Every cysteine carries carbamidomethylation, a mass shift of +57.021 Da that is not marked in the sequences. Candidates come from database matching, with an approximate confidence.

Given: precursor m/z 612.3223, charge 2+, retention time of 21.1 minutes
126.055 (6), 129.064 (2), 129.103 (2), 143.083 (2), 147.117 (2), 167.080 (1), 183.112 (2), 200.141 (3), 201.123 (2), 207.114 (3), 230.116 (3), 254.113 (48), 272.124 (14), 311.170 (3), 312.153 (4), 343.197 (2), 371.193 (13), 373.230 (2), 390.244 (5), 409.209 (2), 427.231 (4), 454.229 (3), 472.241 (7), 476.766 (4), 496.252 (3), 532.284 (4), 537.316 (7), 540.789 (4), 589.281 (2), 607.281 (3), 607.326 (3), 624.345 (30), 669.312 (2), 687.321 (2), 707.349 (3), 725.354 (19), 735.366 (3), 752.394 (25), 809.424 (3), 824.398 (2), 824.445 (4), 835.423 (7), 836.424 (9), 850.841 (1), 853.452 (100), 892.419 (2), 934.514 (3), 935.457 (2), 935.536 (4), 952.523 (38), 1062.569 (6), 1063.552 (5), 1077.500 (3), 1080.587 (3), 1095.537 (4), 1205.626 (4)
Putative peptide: [+42.0106]-TQVTQSFSRK, confident, 99%
Mods: acetylation on the N-terminus
Chemical formula: C52H86N16O18
Theoretical neutral mass: 1222.6306 Da
Error: -0.5 ppm
Share of listed intensity explained: 77%
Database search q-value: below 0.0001
Protein: IF rod domain-containing protein (LOC109047310, A0A8C2BDE3)
Taxon: Cyprinus carpio
Residues whose order the peaks leave open: S8-K10
Fragment annotation:
129.10 y1-H2O
183.11 VT-H2O internal
201.12 VT internal
254.11 b2-H2O
272.12 b2
343.20 a3
371.19 b3
390.24 y3
427.23 y7²⁺
454.23 b4-H2O
472.24 b4
476.77 y8²⁺
532.28 y9-NH3²⁺
537.32 y4
540.79 y9²⁺
607.33 y5-NH3
624.35 y5
669.31 b6-H2O
687.32 b6
735.37 y6-NH3
752.39 y6
836.42 y7-NH3
853.45 y7
934.51 y8-H2O
952.52 y8
1062.57 y9-H2O
1063.55 y9-NH3
1080.59 y9

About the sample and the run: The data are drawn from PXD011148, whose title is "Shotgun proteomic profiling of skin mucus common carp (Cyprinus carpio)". organism=Cyprinus carpio. The sample: material: skin mucus; treatment: Ichthyophthirius multifiliis exposure by cohabitation; time: 1 day post-exposure; group: exposed 1 day. The protease here was trypsin. The instrument used was TripleTOF 5600.